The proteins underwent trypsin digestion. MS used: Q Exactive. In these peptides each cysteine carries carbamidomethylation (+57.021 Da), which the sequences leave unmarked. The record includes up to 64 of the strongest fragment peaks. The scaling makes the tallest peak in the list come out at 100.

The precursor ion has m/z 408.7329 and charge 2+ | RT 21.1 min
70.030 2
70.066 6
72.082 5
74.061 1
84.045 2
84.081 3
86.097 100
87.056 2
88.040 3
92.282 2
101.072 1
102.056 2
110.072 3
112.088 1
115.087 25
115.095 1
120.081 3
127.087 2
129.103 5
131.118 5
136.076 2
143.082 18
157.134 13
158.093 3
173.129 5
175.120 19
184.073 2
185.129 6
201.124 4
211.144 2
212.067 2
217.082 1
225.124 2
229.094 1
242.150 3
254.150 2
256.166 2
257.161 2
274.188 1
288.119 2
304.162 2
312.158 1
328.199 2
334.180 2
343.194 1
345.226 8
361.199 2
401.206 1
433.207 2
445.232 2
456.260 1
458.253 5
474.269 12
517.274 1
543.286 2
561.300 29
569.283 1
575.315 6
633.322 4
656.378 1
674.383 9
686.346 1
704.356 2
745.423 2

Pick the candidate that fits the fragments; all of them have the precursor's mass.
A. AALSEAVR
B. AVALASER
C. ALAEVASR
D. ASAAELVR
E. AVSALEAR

The answer is AALSEAVR, option A.

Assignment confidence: almost certain, 99%
Peak labels: {"imm. L/I": 86.097, "y5": 561.300, "a2": 115.087, "y1": 175.120, "b2": 143.082, "internal AL-CO": 157.134, "y4": 474.269, "y6": 674.383, "y3": 345.226, "internal AL": 185.129, "imm. V": 72.082, "internal LS-CO": 173.129, "internal LS": 201.124, "y1-NH3": 158.093, "imm. E": 102.056, "internal SEA": 288.119, "imm. E-H2O": 84.045, "y2-NH3": 257.161, "b3": 256.166, "y7": 745.423, "y3-NH3": 328.199, "imm. R-NH3": 112.088, "y2": 274.188, "internal ALSE": 401.206, "y6-H2O": 656.378, "internal SE": 217.082, "y4-H2O": 456.260}